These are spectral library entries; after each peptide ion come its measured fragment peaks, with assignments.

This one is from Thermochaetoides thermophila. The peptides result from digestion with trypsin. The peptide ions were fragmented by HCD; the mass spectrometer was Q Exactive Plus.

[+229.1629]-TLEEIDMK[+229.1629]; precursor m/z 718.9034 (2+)
110.071   201,
173.149   58,
173.466   384,
175.155   77,
188.159   63,
230.169   948 cleaved tag,
248.180   223,
273.211   68,
301.206   116,
303.222   64 a_1,
331.216   270 b_1,
376.274   468 y_1,
444.300   121 b_2,
461.237   75,
477.322   199,
507.314   542 y_2,
529.318   133,
573.342   218 b_3,
590.280   165,
616.285   69,
622.343   163 y_3,
642.402   105,
661.313   188,
663.400   180,
674.385   78,
696.891   117,
697.445   118,
702.383   278 b_4,
709.901   315 parent-18^2+,
722.326   58,
722.831   60,
735.431   152 y_4,
741.919   96,
750.431   108,
751.436   125,
763.442   60,
771.443   171,
774.402   159,
775.395   79,
776.484   76,
777.434   167,
815.470   101 b_5,
816.911   65,
847.523   113,
864.467   156 y_5,
873.943   60,
874.441   82,
884.529   80,
930.498   546 b_6,
960.477   164,
968.570   64,
993.511   133 y_6,
1000.018   92,
1058.602   198,
1061.532   168 b_7,
1079.547   122,
1106.594   214 y_7,
1207.637   230,
1261.653   129,
1262.658   132,
1264.675   74,
1278.681   443,
1279.677   947,
1280.678   999
Probability correct: 99%